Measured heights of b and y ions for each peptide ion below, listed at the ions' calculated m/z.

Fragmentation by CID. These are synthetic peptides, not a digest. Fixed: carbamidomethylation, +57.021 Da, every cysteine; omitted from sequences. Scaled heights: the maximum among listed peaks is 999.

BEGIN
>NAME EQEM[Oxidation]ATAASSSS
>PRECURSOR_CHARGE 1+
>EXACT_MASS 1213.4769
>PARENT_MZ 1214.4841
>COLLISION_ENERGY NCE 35
367.146: 108 "y4"
605.224: 81 "b5"
681.305: 108 "y8"
777.308: 540 "b7"
828.340: 54 "y9"
848.345: 999 "b8"
935.378: 972 "b9"
957.383: 108 "y10"
1022.410: 432 "b10"
1109.442: 567 "b11"
END

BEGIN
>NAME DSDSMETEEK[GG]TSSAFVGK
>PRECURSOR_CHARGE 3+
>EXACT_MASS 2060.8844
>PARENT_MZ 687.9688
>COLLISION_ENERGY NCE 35
203.066: 60 "b2"
204.134: 50 "y2"
261.158: 20 "y5(2+)"
303.203: 60 "y3"
304.674: 20 "y6(2+)"
318.093: 70 "b3"
348.190: 30 "y7(2+)"
398.714: 40 "y8(2+)"
405.125: 120 "b4"
450.271: 170 "y4"
519.783: 300 "y9(2+)"
521.308: 230 "y5"
536.166: 110 "b5"
584.304: 220 "y10(2+)"
608.340: 539 "y6"
633.743: 300 "b10(2+)"
648.825: 90 "y11(2+)"
665.208: 190 "b6"
695.372: 380 "y7"
699.349: 150 "y12(2+)"
727.783: 100 "b12(2+)"
763.870: 719 "y13(2+)"
766.256: 80 "b7"
771.299: 70 "b13(2+)"
796.420: 450 "y8"
806.818: 30 "b14(2+)"
829.391: 480 "y14(2+)"
872.907: 509 "y15(2+)"
880.352: 60 "b15(2+)"
895.299: 80 "b8"
929.886: 999 "b16(2+)"
958.397: 70 "b17(2+)"
973.936: 50 "y17(2+)"
1024.341: 110 "b9"
1266.479: 20 "b10"
END

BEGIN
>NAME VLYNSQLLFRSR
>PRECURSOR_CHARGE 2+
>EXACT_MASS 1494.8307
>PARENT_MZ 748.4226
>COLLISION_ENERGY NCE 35
213.160: 40 "b2"
262.151: 200 "y2"
376.223: 70 "b3"
396.248: 10 "y6(2+)"
418.252: 100 "y3"
460.277: 90 "y7(2+)"
490.266: 80 "b4"
503.793: 360 "y8(2+)"
560.815: 310 "y9(2+)"
565.320: 220 "y4"
577.298: 60 "b5"
617.851: 90 "b10(2+)"
642.346: 410 "y10(2+)"
661.367: 999 "b11(2+)"
678.405: 200 "y5"
698.888: 360 "y11(2+)"
705.357: 130 "b6"
791.489: 180 "y6"
818.441: 80 "b7"
919.547: 110 "y7"
931.525: 80 "b8"
1006.579: 140 "y8"
1078.593: 80 "b9"
1120.622: 90 "y9"
1234.694: 280 "b10"
1283.686: 80 "y10"
1321.726: 450 "b11"
END

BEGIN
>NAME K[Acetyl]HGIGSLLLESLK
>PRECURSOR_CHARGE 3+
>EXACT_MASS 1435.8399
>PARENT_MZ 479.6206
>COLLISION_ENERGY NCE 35
147.113: 10 "y1"
260.197: 30 "y2"
295.181: 120 "y5(2+)"
311.669: 20 "b6(2+)"
347.229: 90 "y3"
351.723: 330 "y6(2+)"
368.211: 240 "b7(2+)"
408.265: 80 "y7(2+)"
424.753: 999 "b8(2+)"
451.781: 20 "y8(2+)"
535.299: 10 "b5"
536.834: 10 "y10(2+)"
545.816: 110 "b10(2+)"
589.356: 929 "y5"
622.331: 60 "b6"
645.874: 60 "b12(2+)"
702.440: 370 "y6"
735.415: 230 "b7"
815.524: 10 "y7"
848.499: 80 "b8"
END

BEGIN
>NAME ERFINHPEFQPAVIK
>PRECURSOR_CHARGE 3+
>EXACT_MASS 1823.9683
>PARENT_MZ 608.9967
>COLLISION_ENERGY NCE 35
260.197: 60 "y2"
286.151: 10 "b2"
359.265: 20 "y3"
399.206: 160 "b6(2+)"
433.219: 10 "b3"
447.733: 20 "b7(2+)"
466.266: 40 "y8(2+)"
512.254: 210 "b8(2+)"
514.792: 999 "y9(2+)"
527.355: 130 "y5"
546.303: 20 "b4"
583.322: 60 "y10(2+)"
585.788: 70 "b9(2+)"
640.343: 30 "y11(2+)"
649.817: 410 "b10(2+)"
655.414: 30 "y6"
660.346: 160 "b5"
696.885: 10 "y12(2+)"
698.344: 20 "b11(2+)"
733.862: 420 "b12(2+)"
770.420: 150 "y13(2+)"
783.397: 689 "b13(2+)"
797.405: 919 "b6"
802.482: 370 "y7"
839.939: 260 "b14(2+)"
931.525: 90 "y8"
1028.578: 220 "y9"
1298.628: 20 "b10"
END

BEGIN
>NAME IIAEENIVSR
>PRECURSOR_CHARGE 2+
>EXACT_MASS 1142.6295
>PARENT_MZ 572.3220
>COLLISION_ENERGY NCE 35
175.119: 100 "y1"
227.175: 250 "b2"
262.151: 200 "y2"
298.213: 70 "b3"
359.198: 20 "y6(2+)"
361.219: 140 "y3"
423.719: 10 "y7(2+)"
427.255: 70 "b4"
459.238: 120 "y8(2+)"
474.303: 60 "y4"
515.780: 260 "y9(2+)"
556.298: 240 "b5"
588.346: 120 "y5"
670.341: 50 "b6"
717.389: 160 "y6"
783.425: 70 "b7"
846.432: 190 "y7"
882.493: 100 "b8"
917.469: 999 "y8"
969.525: 80 "b9"
1030.553: 20 "y9"
END